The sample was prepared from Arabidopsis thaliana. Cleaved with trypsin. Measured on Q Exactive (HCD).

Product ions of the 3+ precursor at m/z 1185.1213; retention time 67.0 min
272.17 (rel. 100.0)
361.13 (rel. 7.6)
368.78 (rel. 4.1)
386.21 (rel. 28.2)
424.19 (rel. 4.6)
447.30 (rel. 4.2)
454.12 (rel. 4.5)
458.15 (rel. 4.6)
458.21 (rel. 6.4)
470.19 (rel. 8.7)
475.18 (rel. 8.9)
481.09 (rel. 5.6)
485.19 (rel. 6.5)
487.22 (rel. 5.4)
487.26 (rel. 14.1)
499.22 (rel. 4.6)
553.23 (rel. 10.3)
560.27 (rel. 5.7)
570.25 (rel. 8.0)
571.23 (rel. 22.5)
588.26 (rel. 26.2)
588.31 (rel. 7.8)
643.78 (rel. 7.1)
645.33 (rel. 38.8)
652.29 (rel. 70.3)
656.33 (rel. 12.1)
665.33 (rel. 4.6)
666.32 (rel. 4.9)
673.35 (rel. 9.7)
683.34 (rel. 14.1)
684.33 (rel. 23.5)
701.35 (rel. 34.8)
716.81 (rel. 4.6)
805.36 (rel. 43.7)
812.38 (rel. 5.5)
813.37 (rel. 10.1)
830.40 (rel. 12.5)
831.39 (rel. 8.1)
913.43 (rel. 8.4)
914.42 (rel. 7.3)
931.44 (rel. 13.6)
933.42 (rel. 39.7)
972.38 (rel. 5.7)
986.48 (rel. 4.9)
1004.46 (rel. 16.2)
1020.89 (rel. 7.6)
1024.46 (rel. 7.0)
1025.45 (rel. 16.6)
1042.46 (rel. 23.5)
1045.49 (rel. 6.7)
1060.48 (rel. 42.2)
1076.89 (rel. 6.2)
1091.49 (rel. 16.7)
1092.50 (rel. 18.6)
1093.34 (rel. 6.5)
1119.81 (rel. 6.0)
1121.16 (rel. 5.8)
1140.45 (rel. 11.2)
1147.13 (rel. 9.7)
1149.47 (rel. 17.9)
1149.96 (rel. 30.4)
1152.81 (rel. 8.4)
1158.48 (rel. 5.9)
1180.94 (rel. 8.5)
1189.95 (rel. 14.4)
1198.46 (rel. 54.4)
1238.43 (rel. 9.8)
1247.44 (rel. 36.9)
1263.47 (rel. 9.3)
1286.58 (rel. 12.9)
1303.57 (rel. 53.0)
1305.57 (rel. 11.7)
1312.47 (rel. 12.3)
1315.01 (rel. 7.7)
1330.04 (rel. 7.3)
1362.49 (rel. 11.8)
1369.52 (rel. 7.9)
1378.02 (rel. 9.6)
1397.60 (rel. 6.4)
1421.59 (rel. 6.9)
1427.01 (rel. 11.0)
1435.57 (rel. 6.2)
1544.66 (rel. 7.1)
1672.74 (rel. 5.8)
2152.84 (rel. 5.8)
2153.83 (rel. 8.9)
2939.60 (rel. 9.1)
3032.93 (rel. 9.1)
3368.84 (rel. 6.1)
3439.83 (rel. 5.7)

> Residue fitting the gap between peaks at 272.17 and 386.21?
Subtraction gives 114.04, which matches the residue mass of asparagine (N) (114.04).

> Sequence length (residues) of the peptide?
The peptide is 31 residues long.

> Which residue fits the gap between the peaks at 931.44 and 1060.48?
A gap of 129.04 fits glutamate (E), residue mass 129.04.

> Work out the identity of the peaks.
y2 (272.17), y12++ (652.29), y21-H3PO4++ (1198.46), y12 (1303.57), y7 (805.36), b10 (1060.48), y8 (933.42), y6 (645.33), y21++ (1247.44), b7 (701.35), y3 (386.21), b6 (588.26), b7-NH3 (684.33), b10-H2O (1042.46), b6-NH3 (571.23), y10 iso1 (1092.50), y10 (1091.49), y9 (1004.46), b7-H2O (683.34), y4 (487.26), b9 (931.44), b12 (1286.58), b8 (830.40), y23++ (1362.49), y24++ (1427.01), b8-NH3 (813.37), y21-H2O++ (1238.43), a7 (673.35), y24-H3PO4++ (1378.02), b5 (475.18), b9-H2O (913.43), b6-H2O (570.25), y5 (588.31), y18-H3PO4++ (1020.89), b4 (361.13), b9-NH3 (914.42), y12-NH3++ (643.78), b14 (1544.66), int. EPEE (485.19), y8-H2O++ (458.21), b13-H2O (1397.60), a6 (560.27), b8-H2O (812.38), int. PDSAQ (499.22), y13++ (716.81), b5-NH3 (458.15)

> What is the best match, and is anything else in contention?
1) TSGDNLIETEPEEEQS[+79.9663]DS[+79.9663]EPDSAQC[+57.0215]GTTNPR	99%

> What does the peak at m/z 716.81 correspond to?
What appears at m/z 716.81 is y13++, namely the last 13 residues (EPDSAQCGTTNPR), charge 2+.